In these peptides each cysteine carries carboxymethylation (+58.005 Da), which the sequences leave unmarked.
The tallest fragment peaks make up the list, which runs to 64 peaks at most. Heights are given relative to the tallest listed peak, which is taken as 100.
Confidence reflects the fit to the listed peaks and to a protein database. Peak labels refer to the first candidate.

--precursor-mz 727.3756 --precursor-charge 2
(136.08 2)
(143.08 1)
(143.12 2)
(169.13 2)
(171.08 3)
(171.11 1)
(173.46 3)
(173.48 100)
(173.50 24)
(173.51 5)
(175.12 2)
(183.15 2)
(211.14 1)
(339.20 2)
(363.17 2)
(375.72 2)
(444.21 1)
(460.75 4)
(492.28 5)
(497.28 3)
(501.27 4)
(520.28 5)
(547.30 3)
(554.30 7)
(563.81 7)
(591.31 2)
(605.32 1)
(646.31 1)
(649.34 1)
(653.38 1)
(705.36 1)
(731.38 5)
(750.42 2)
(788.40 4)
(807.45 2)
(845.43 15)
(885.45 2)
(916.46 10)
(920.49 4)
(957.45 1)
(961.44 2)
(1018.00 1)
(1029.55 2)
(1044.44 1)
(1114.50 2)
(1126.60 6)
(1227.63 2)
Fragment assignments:
- 175.12: y1 +R
- 547.30: y4 +PFQ
- 731.38: y6 +PS
- 788.40: y7 +G
- 845.43: y8 +G
- 916.46: y9 +A
- 1029.55: y10 +L
- 1126.60: y11 +P
- 563.81: y11^2
- 605.32: y12-H2O^2
- 520.28: b5-H2O
- 591.31: b6-H2O
- 705.36: b8-H2O
- 339.20: PLAG internal
Shortlist:
- EPTPLAGGPSPFQR 0.99
Modified residues: none
Theoretical neutral mass: 1452.7361 Da
Precursor mass error: +0.4 ppm
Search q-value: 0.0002

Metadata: The sample was prepared from Sus scrofa. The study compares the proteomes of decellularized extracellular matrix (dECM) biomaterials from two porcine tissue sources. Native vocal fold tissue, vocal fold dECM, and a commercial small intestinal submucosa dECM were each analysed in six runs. Experimental condition: material: small intestinal submucosa; treatment: decellularized (commercial). The protein sample was treated with trypsin for digestion. MS used: Orbitrap Fusion.